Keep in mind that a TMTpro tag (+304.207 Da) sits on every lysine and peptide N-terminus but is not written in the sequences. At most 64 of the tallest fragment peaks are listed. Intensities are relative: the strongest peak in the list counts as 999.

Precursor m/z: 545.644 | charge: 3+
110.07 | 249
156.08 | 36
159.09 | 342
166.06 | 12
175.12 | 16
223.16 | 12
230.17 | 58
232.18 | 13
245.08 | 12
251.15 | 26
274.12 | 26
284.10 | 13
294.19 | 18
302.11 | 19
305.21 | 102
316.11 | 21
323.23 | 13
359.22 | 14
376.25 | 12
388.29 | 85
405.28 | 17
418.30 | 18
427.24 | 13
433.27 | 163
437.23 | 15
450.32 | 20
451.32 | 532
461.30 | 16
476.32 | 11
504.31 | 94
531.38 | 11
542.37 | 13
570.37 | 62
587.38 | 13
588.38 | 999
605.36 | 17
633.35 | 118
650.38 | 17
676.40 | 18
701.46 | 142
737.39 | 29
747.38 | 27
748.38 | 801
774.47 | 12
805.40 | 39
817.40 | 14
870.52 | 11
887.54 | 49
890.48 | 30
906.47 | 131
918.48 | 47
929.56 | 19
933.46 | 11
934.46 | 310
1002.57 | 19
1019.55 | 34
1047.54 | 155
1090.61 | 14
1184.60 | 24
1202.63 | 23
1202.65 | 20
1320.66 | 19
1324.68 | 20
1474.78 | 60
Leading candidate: QAEDWLHK
Estimated confidence: firm
Alternatives: none close
Modifications: only the fixed ones
Chemical formula: C62[13C]14H117N15[15N]4O20
Monoisotopic mass: 1633.9073 Da
Explained intensity: 85%
Backbone bonds with an ion: 7 of 7
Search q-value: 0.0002
From protein: Elongation factor Ts, mitochondrial (Tsfm, Q9CZR8)
Position in protein: 76-83
Neutral mass: 1633.910 Da
Assigned peaks:
110.07 | 249 imm. H
156.08 | 36 n/a
159.09 | 342 imm. W
166.06 | 12 n/a
175.12 | 16 n/a
223.16 | 12 int(LH-CO)
230.17 | 58 n/a
232.18 | 13 n/a
245.08 | 12 int(ED)
251.15 | 26 int(LH)
274.12 | 26 int(DW-CO)
284.10 | 13 n/a
294.19 | 18 n/a
302.11 | 19 int(DW)
305.21 | 102 tag ion
316.11 | 21 int(AED)
323.23 | 13 n/a
359.22 | 14 n/a
376.25 | 12 n/a
388.29 | 85 n/a
405.28 | 17 a1
418.30 | 18 n/a
427.24 | 13 n/a
433.27 | 163 b1
437.23 | 15 int(WLH)
450.32 | 20 n/a
451.32 | 532 y1
461.30 | 16 n/a
476.32 | 11 a2
504.31 | 94 b2
531.38 | 11 n/a
542.37 | 13 n/a
570.37 | 62 y2-H2O
587.38 | 13 n/a
588.38 | 999 y2
605.36 | 17 a3
633.35 | 118 b3
650.38 | 17 n/a
676.40 | 18 n/a
701.46 | 142 y3
737.39 | 29 n/a
747.38 | 27 n/a
748.38 | 801 b4
774.47 | 12 n/a
805.40 | 39 n/a
817.40 | 14 n/a
870.52 | 11 y4-NH3
887.54 | 49 y4
890.48 | 30 n/a
906.47 | 131 a5
918.48 | 47 n/a
929.56 | 19 n/a
933.46 | 11 n/a
934.46 | 310 b5
1002.57 | 19 y5
1019.55 | 34 a6
1047.54 | 155 b6
1090.61 | 14 n/a
1184.60 | 24 b7
1202.63 | 23 n/a
1202.65 | 20 y7
1320.66 | 19 n/a
1324.68 | 20 n/a
1474.78 | 60 n/a

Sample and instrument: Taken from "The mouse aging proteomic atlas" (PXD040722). Organism of origin: Mus musculus. Sample conditions: strain: C57BL/6J; genotype: wild type; mixed in run: ages 6, 15, 24 and 30 months. Enzyme: trypsin. The mass spectrometer used for acquisition was Orbitrap Fusion Lumos.